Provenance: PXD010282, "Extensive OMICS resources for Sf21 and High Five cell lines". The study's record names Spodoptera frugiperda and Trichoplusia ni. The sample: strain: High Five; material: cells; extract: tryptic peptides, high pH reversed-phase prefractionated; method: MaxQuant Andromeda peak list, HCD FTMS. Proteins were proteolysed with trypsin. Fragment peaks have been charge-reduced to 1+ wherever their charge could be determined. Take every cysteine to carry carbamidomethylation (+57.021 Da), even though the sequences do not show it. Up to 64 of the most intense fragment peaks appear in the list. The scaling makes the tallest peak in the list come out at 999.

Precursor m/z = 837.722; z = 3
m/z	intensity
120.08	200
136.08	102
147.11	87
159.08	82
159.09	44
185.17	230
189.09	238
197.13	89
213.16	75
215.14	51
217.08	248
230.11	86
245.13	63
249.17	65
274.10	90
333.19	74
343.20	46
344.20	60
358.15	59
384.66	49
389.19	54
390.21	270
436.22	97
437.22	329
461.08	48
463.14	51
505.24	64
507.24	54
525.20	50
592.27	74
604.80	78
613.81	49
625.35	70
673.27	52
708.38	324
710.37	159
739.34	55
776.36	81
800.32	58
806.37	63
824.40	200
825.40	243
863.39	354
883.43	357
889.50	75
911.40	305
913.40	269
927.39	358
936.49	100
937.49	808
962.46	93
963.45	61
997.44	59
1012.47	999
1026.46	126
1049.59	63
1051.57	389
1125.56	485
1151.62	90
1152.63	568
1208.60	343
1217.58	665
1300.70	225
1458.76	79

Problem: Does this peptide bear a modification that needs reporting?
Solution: Yes, this peptide has oxidation on M16.

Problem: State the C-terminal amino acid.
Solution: Lysine, i.e. K.

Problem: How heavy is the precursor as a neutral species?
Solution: Taking the proton mass 1.00728 off the m/z and then multiplying by 3 gives 2510.144 Da.

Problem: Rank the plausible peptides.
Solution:
1. VLQFHEEELTQMVSTM(ox)SDGWK	0.95

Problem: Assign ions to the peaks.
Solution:
  147.11 y1
  333.19 y2
  390.21 y3
  505.24 y4
  592.27 y5
  927.39 y8
  1026.46 y9
  213.16 b2
  625.35 b5
  883.43 b7
  1012.47 b8
  1125.56 b9
  613.81 b10^2+
  776.36 y7-64
  863.39 y8-64
  962.46 y9-64
  1208.60 b10-18
  604.80 b10-18^2+
  185.17 a2
  343.20 int LTQ
  120.08 immonium F
  159.09 immonium W

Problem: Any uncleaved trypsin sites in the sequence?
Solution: None were missed.

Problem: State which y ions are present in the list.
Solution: y1, y2, y3, y4, y5, y8 and y9.

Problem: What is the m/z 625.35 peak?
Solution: Identity of m/z 625.35: b5 - the first 5 residues (VLQFH), charge 1+.

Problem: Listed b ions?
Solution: b2, b5, b7, b8, b9 and b10.